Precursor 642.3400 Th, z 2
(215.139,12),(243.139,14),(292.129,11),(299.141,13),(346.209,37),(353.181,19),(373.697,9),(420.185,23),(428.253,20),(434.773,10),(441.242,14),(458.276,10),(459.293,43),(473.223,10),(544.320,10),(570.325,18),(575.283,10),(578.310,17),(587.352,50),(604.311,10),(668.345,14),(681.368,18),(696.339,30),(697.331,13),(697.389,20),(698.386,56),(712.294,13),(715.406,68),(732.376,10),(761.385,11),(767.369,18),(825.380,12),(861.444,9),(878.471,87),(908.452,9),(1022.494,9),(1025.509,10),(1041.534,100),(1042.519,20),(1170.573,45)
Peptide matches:
1. IEYYQQLAQK (confidence 99%)
Molecular formula: C59H90N14O18 | Theoretical neutral mass: 1282.6558 Da | Error: +7.5 ppm | Share of listed intensity explained: 64% | Cleavages seen: 7 of 9 | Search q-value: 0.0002 | Source protein: Dynactin subunit 4 (DCTN4, Q9UJW0) | Residues: 148-157 | Organism: Homo sapiens | Cleavage: one end was not made by the enzyme | Order not fixed by the main ion series: A8-K10
Identified fragments: {"1041.534": "y(8)", "878.471": "y(7)", "715.406": "y(6)", "698.386": "y(6)-NH3", "587.352": "y(5)", "1170.573": "y(9)", "459.293": "y(4)", "346.209": "y(3)", "420.185": "int. YQQ", "570.325": "y(5)-NH3", "441.242": "int. QQLA", "697.331": "b(5)", "825.380": "b(6)", "215.139": "a(2)", "292.129": "int. YQ", "861.444": "y(7)-NH3"}

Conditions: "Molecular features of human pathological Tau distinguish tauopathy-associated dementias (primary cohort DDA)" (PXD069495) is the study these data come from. Source species: Homo sapiens. Sample conditions: material: cerebral cortex; clinical group: Alzheimer disease; extract: sarkosyl-insoluble fraction. The protein sample was treated with trypsin for digestion. Instrument used: timsTOF Pro.